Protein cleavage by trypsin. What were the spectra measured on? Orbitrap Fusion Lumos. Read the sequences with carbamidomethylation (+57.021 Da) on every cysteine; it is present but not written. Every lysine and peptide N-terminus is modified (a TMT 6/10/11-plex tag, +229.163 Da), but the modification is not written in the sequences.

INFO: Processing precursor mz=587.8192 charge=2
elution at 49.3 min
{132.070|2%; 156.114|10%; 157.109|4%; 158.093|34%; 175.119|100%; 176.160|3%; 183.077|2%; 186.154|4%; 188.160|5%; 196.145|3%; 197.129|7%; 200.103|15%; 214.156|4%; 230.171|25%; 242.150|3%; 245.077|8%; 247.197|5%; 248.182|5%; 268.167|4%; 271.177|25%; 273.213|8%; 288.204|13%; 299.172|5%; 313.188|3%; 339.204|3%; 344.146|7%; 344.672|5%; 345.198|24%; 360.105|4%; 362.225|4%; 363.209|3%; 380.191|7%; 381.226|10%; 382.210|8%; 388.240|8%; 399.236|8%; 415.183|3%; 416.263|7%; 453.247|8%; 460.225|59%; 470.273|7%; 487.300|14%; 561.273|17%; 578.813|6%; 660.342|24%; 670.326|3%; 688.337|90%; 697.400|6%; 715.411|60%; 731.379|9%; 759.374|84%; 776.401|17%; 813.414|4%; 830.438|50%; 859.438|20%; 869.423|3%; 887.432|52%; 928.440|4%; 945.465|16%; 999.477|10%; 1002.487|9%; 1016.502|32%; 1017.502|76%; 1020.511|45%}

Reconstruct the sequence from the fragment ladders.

The precursor appears at m/z 587.8192 with charge 2+; its neutral mass is 1173.624 Da.

The y series is read from the C-terminus and starts from water plus a proton (19.018):
y1 175.119: +156.101 = R
y2 288.204: +113.085 = L/I
y3 416.263: +128.059 = Q
y4 487.300: +71.037 = A
y6 715.411: +228.111 = perhaps D + L/I, or E + V, or M + P (order unknown)
y7 830.438: +115.027 = D
MH+ exceeds the last y ion by 344.19, corresponding to D with the terminal +229.16

Reading from the N-terminal end, the b series starts at a proton (1.007):
b1 345.198: +344.191 = D with the terminal +229.16
b2 460.225: +115.027 = D
b4 688.337: +228.112 = perhaps D + L/I, or E + V, or M + P (order unknown)
b5 759.374: +71.037 = A
b6 887.432: +128.058 = Q
Step from the final b ion to the whole peptide (MH+ - H2O): 269.19 = perhaps L/I + R (order unknown)

The steps fix DD[gap 228.112]AQLR, where a mass stands for residues that they leave open. L = Leu or Ile.

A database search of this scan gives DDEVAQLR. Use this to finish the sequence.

EV accounts for the 228.112 gap (calc. 228.111).
Calculated mass 1173.619 Da; observed 1173.624 Da.

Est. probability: 99%
Fragment assignments: 175.119 -> y1+ +R; 288.204 -> y2+ +L; 416.263 -> y3+ +Q; 487.300 -> y4+ +A; 715.411 -> y6+ +EV; 830.438 -> y7+ +D; 345.198 -> b1+ +D; 460.225 -> b2+ +D; 688.337 -> b4+ +EV; 759.374 -> b5+ +A; 887.432 -> b6+ +Q; 157.109 -> y1-H2O+; 158.093 -> y1-NH3+; 271.177 -> y2-NH3+; 399.236 -> y3-NH3+; 470.273 -> y4-NH3+; 697.400 -> y6-H2O+; 813.414 -> y7-NH3+; 670.326 -> b4-H2O+; 869.423 -> b6-H2O+; 561.273 -> a3+; 660.342 -> a4+; 731.379 -> a5+; 859.438 -> a6+; 578.813 -> parent-H2O++; 200.103 -> internal AQ; 214.156 -> internal QL-CO; 242.150 -> internal QL; 245.077 -> internal DE; 299.172 -> internal VAQ; 313.188 -> internal AQL; 344.146 -> internal DEV; 415.183 -> internal DEVA; 230.171 -> whole tag